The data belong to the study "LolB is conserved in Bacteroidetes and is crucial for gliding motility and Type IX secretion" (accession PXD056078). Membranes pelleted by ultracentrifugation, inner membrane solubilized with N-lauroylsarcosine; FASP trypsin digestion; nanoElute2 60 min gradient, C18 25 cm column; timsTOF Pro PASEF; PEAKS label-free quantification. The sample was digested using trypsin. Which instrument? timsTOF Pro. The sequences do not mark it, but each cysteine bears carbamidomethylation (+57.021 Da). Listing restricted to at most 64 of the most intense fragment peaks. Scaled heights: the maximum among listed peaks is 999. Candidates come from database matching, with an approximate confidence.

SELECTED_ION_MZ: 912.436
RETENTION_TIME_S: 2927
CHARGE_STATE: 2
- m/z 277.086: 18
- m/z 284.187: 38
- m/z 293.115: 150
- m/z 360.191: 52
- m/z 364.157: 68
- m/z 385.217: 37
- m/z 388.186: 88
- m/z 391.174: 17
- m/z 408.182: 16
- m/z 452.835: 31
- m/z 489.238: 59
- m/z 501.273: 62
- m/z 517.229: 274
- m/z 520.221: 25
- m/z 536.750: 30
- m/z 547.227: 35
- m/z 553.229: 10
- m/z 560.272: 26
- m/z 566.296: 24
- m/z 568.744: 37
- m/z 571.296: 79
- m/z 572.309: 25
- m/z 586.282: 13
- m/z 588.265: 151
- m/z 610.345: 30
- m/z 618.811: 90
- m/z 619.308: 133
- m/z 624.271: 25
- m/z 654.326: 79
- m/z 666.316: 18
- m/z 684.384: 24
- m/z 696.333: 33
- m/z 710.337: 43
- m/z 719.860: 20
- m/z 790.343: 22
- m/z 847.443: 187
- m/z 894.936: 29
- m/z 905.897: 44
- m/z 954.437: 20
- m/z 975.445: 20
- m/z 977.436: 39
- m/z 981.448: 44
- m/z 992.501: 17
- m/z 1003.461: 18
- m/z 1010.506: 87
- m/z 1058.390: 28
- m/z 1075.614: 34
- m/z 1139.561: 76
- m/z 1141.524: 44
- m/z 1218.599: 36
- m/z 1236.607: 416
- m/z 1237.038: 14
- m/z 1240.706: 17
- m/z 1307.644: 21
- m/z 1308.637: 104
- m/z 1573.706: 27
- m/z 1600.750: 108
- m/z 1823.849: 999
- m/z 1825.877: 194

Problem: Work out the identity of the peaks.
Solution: 385.217 y(3) +THK; 571.296 y(4) +W; 684.384 y(5) +L; 847.443 y(6) +Y; 1010.506 y(7) +Y; 1139.561 y(8) +E; 1236.607 y(9) +P; 618.811 y(9)++; 1307.644 y(10) +A; 654.326 y(10)++; 388.186 b(3) +[Gln->pyro-Glu]-QIY; 517.229 b(4) +E; 588.265 b(5) +A; 977.436 b(8) +PEY; 992.501 y(7)-H2O; 1218.599 y(9)-H2O; 710.337 y(11)-NH3++; 360.191 a(3); 489.238 a(4); 560.272 a(5); 553.229 internal PEYY; 666.316 internal PEYYL; 619.308 y(9)++ isotope

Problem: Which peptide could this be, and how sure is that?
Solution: [Gln->pyro-Glu]-QIYEAPEYYLWTHK, probability 99%